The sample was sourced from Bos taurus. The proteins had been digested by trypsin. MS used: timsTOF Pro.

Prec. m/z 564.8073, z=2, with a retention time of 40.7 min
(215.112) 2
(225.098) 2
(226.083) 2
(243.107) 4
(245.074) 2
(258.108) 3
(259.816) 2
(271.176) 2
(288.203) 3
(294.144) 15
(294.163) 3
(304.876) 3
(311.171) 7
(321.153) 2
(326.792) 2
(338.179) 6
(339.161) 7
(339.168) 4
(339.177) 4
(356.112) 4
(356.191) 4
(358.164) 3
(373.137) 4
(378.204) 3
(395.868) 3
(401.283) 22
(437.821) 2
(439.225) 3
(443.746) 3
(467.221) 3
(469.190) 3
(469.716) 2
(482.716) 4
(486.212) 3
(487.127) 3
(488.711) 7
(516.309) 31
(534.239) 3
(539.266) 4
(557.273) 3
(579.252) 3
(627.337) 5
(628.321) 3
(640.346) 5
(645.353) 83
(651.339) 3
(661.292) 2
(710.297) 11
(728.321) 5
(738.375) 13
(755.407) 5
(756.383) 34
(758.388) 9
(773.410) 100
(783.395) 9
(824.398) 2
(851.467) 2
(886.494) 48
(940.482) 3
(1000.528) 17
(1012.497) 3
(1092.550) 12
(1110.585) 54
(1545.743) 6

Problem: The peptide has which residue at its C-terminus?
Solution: Arginine (R)

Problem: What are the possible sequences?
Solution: QNLQEDLLR
Probability: 90%

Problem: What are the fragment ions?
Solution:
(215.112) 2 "a2"
(225.098) 2 "b2-H2O"
(226.083) 2 "b2-NH3"
(243.107) 4 "b2"
(245.074) 2 "int. ED"
(258.108) 3 "int. QE"
(259.816) 2 "?"
(271.176) 2 "y2-NH3"
(288.203) 3 "y2"
(294.144) 15 "?"
(294.163) 3 "?"
(304.876) 3 "?"
(311.171) 7 "?"
(321.153) 2 "?"
(326.792) 2 "?"
(338.179) 6 "b3-H2O"
(339.161) 7 "?"
(339.168) 4 "b3-NH3"
(339.177) 4 "?"
(356.112) 4 "?"
(356.191) 4 "b3"
(358.164) 3 "?"
(373.137) 4 "?"
(378.204) 3 "y6-H2O²⁺"
(395.868) 3 "?"
(401.283) 22 "y3"
(437.821) 2 "?"
(439.225) 3 "?"
(443.746) 3 "y7²⁺"
(467.221) 3 "b4-NH3"
(469.190) 3 "?"
(469.716) 2 "?"
(482.716) 4 "?"
(486.212) 3 "?"
(487.127) 3 "?"
(488.711) 7 "?"
(516.309) 31 "y4"
(534.239) 3 "?"
(539.266) 4 "?"
(557.273) 3 "?"
(579.252) 3 "?"
(627.337) 5 "y5-H2O"
(628.321) 3 "y5-NH3"
(640.346) 5 "?"
(645.353) 83 "y5"
(651.339) 3 "?"
(661.292) 2 "?"
(710.297) 11 "b6-H2O"
(728.321) 5 "b6"
(738.375) 13 "?"
(755.407) 5 "y6-H2O"
(756.383) 34 "y6-NH3"
(758.388) 9 "?"
(773.410) 100 "y6"
(783.395) 9 "?"
(824.398) 2 "?"
(851.467) 2 "?"
(886.494) 48 "y7"
(940.482) 3 "?"
(1000.528) 17 "y8"
(1012.497) 3 "?"
(1092.550) 12 "?"
(1110.585) 54 "?"
(1545.743) 6 "?"